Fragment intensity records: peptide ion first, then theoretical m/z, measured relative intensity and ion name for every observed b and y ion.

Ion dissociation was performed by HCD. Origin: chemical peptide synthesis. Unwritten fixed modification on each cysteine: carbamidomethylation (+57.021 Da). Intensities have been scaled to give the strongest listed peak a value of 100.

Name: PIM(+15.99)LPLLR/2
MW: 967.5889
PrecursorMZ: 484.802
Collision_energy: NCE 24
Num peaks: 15
175.12 6 y1
211.14 36 b2
288.20 1 y2
358.18 35 b3
379.73 2 y6++
401.29 1 y3
436.28 15 y7++
471.26 13 b4
498.34 46 y4
568.32 1 b5
611.42 37 y5
681.40 2 b6
758.46 100 y6
794.48 3 b7
871.54 15 y7

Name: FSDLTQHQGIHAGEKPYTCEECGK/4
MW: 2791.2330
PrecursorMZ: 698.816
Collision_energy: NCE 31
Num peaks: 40
147.11 21 y1
204.13 22 y2
235.11 57 b2
247.11 16 y4++
350.13 100 b3
364.16 26 y3
391.64 6 y6++
463.22 10 b4
493.21 17 y4
555.90 38 y14+++
564.27 12 b5
572.23 46 y9++
612.61 12 y16+++
622.25 19 y5
632.81 15 b11++
636.27 24 y10++
637.31 12 b17+++
668.33 10 b12++
692.33 8 b6
700.98 82 y18+++
729.31 28 y12++
743.67 14 y19+++
761.36 8 b14++
764.82 55 y13++
777.35 86 y20+++
782.28 19 y6
815.04 26 y21+++
825.41 19 b15++
829.38 12 b7
833.35 30 y14++
853.38 81 y22+++
882.40 78 y23+++
882.72 100 b23+++
918.41 21 y16++
982.44 19 y17++
1014.46 12 b9
1046.39 12 y8
1050.96 25 y18++
1127.55 17 b10
1143.44 70 y9

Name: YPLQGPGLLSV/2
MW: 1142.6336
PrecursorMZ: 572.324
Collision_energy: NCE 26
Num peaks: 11
118.09 18 y1
205.12 100 y2
261.12 4 b2
318.20 8 y3
502.27 8 b4
559.29 4 b5
642.38 5 y7
713.36 12 b7
826.45 68 b8
939.53 72 b9
1026.56 19 b10

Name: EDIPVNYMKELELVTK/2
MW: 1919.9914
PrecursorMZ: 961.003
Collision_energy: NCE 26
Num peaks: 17
147.11 4 y1
245.08 14 b2
248.16 20 y2
347.23 8 y3
358.16 4 b3
455.21 2 b4
460.31 8 y4
589.36 2 y5
684.37 7 y11++
702.44 2 y6
782.43 100 y13++
831.48 2 y7
838.97 34 y14++
1090.62 9 y9
1253.68 4 y10
1367.72 8 y11
1563.85 10 y13

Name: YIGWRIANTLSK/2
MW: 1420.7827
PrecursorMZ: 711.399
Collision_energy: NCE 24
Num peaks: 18
147.11 47 y1
234.14 100 y2
277.15 10 b2
347.23 11 y3
448.28 10 y4
538.29 20 b9++
544.81 5 y9++
562.32 20 y5
573.32 38 y10++
629.87 9 y11++
638.35 10 b11++
676.36 9 b5
789.44 8 b6
860.48 11 b7
1075.57 28 b9
1145.64 42 y10
1188.65 84 b10
1275.68 45 b11

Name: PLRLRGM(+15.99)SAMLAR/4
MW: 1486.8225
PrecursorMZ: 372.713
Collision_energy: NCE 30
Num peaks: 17
175.12 60 y1
180.12 3 y3++
211.14 3 b2
231.82 2 b6+++
246.16 72 y2
280.83 23 b7+++
309.84 19 b8+++
318.72 2 b5++
347.23 5 b6++
359.24 100 y3
420.75 15 b7++
464.26 64 b8++
464.26 64 y12+++
490.28 57 y4
499.78 45 b9++
561.32 2 y5
565.30 18 b10++

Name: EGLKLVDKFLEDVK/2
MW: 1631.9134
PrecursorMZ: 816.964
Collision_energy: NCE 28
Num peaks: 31
147.11 30 y1
187.07 13 b2
246.18 100 y2
300.16 12 b3
361.21 28 y3
428.25 16 b4
490.25 17 y4
541.33 40 b5
572.34 2 b10++
603.33 20 y5
603.34 20 y10++
636.86 8 b11++
640.40 27 b6
667.39 49 y11++
694.38 51 b12++
723.93 13 y12++
743.91 42 b13++
750.40 20 y6
752.44 44 y13++
755.43 31 b7
878.50 42 y7
883.52 8 b8
993.53 39 y8
1030.59 6 b9
1092.59 58 y9
1143.68 8 b10
1205.68 54 y10
1272.72 11 b11
1333.77 9 y11
1387.75 37 b12
1486.82 8 b13

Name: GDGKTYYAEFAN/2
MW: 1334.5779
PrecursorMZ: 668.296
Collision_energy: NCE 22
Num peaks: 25
133.06 100 y1
173.06 3 b2
204.10 87 y2
230.08 1 b3
351.17 50 y3
358.17 7 b4
428.70 3 b8++
459.22 6 b5
480.21 18 y4
493.22 29 b9++
551.25 21 y5
566.75 64 b10++
582.27 6 y10++
602.27 49 b11++
622.28 19 b6
639.79 1 y11++
714.31 10 y6
785.35 26 b7
856.38 25 b8
877.37 3 y7
978.42 1 y8
985.43 72 b9
1132.49 46 b10
1163.54 1 y10
1203.53 42 b11

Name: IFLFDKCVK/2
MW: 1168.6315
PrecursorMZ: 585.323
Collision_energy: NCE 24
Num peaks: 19
147.11 10 y1
246.18 2 y2
261.16 81 b2
374.24 19 b3
398.70 5 y6++
406.21 7 y3
455.25 87 y7++
462.74 1 b7++
521.31 2 b4
528.78 87 y8++
534.31 18 y4
636.34 7 b5
649.33 23 y5
764.43 1 b6
796.40 70 y6
909.49 100 y7
924.46 4 b7
1023.53 9 b8
1056.55 15 y8

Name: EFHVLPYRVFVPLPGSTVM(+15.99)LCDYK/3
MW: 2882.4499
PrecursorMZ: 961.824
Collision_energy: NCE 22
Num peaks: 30
310.18 11 y2
414.18 26 b3
513.25 32 b4
521.78 2 b8++
585.23 2 y4
626.33 39 b5
643.79 100 y11++
644.85 17 b10++
694.38 94 b11++
698.32 2 y5
742.91 20 b12++
748.86 81 y13++
798.39 10 y14++
799.45 77 b13++
845.35 3 y6
847.97 3 b14++
876.49 2 b15++
944.42 6 y7
970.53 4 b17++
1045.47 2 y8
1081.04 2 y18++
1129.57 75 y19++
1150.12 3 b20++
1186.11 61 y20++
1189.52 6 y10
1235.65 20 y21++
1286.58 66 y11
1387.75 44 b11
1496.71 35 y13
1597.89 24 b13